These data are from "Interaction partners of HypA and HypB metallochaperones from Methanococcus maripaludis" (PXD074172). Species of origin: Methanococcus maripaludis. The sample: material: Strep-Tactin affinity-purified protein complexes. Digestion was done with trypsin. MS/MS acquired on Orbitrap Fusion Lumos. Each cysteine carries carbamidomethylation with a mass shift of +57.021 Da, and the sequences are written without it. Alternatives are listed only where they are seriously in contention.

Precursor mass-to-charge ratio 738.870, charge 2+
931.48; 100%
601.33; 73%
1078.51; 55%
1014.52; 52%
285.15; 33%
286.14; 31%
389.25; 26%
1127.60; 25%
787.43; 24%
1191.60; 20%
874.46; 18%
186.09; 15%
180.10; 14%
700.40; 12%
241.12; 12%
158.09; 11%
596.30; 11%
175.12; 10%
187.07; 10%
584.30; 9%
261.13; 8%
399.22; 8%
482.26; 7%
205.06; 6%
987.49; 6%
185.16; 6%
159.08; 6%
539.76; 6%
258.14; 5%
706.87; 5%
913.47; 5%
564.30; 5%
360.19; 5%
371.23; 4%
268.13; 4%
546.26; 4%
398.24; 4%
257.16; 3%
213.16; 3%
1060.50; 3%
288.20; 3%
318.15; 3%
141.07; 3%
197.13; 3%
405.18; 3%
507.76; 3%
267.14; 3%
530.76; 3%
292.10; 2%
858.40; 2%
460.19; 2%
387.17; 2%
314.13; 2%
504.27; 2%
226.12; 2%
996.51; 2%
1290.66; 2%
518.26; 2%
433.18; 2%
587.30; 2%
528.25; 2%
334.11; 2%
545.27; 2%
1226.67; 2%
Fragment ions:
m/z 931.48: y9
m/z 601.33: y5
m/z 1078.51: y10
m/z 1014.52: y10-64
m/z 286.14: b3
m/z 389.25: y3
m/z 1127.60: y11-64
m/z 787.43: y7
m/z 1191.60: y11
m/z 874.46: y8
m/z 700.40: y6
m/z 158.09: y1-17
m/z 596.30: y11^2
m/z 175.12: y1
m/z 187.07: b2
m/z 584.30: y5-17
m/z 261.13: internal IM(+15.99)
m/z 399.22: b4
m/z 482.26: b5-64
m/z 205.06: internal M(+15.99)G
m/z 185.16: internal VI-28
m/z 159.08: a2
m/z 539.76: y10^2
m/z 258.14: a3
m/z 706.87: p-64^2
m/z 913.47: y9-18
m/z 564.30: y11-64^2
m/z 360.19: internal VIM(+15.99)
m/z 371.23: a4
m/z 268.13: b3-18
m/z 546.26: b5
m/z 213.16: internal VI
m/z 1060.50: y10-18
m/z 288.20: y2
m/z 318.15: internal IM(+15.99)G
m/z 197.13: internal VP
m/z 405.18: internal IM(+15.99)GS
m/z 507.76: y10-64^2
m/z 530.76: y10-18^2
m/z 292.10: internal M(+15.99)GS
m/z 858.40: b9-18
m/z 314.13: internal PDT
m/z 504.27: y4
m/z 1290.66: y12
m/z 518.26: a5
m/z 587.30: y11-18^2
m/z 528.25: b5-18
m/z 1226.67: y12-64
Likeliest peptide: N(+0.98)AVIM(+15.99)GSSVPDTLR [strong, 95%]; else NAVIM(+15.99)GSSVPDTLR via the M+1 peak [very weak, 5%]
A deamidated peptide is hard to tell from a heavier isotope of the unmodified one.
Theoretical neutral mass: 1475.7290 Da
Intensity explained: 85%
Backbone bonds with an ion: 12 of 13
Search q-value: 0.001
Precursor neutral mass: 1475.725 Da